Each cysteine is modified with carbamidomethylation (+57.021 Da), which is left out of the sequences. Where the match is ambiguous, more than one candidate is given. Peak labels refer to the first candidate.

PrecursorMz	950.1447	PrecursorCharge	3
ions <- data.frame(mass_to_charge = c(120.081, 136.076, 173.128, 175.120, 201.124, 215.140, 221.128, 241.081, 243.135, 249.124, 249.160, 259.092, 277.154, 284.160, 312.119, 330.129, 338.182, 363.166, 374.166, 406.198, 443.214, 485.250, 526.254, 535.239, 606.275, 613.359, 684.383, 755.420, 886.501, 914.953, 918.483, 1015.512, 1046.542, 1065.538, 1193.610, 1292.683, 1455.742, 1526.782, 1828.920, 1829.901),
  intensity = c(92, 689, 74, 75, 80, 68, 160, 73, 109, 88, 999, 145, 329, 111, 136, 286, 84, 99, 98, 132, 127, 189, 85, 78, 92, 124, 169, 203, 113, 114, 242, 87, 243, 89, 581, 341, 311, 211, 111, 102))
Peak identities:
| m/z | ion |
|---|---|
| 175.120 | y1 +R |
| 338.182 | y2 +Y |
| 485.250 | y3 +F |
| 684.383 | y5 +AK |
| 755.420 | y6 +A |
| 918.483 | y7 +Y |
| 1046.542 | y8 +Q |
| 1193.610 | y9 +F |
| 1292.683 | y10 +V |
| 1455.742 | y11 +Y |
| 1526.782 | y12 +A |
| 914.953 | y15++ +SSQ |
| 1065.538 | y18++ +TSI |
| 277.154 | b2 +YI |
| 406.198 | b3 +E |
| 535.239 | b4 +E |
| 606.275 | b5 +A |
| 249.160 | a2 |
| 173.128 | int. SI-CO |
| 201.124 | int. SI |
| 215.140 | int. LT |
| 241.081 | int. EE-H2O |
| 243.135 | int. IE |
| 259.092 | int. EE |
| 312.119 | int. EEA-H2O |
| 330.129 | int. EEA |
| 363.166 | int. QAY |
| 374.166 | int. SSQA |
| 443.214 | int. IEEA |
| 120.081 | Imm-F |
| 136.076 | Imm-Y |
Proposed sequence: YIEEALTSISSQAYVFQYAAKFYR [99%]
Modified residues: none; Theoretical neutral mass: 2847.4119 Da; Mass error: +0.1 ppm; Share of listed intensity explained: 87%; Bonds covered: 17 of 23; Order not shown by the fragments: Y1-I2, T7-I9, S10-Q12, A20-K21

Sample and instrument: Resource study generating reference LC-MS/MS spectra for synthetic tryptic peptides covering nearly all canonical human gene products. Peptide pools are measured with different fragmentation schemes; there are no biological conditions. Conditions of this sample: run type: standard. Peptides were fragmented with HCD. Sample: chemically synthesised peptides.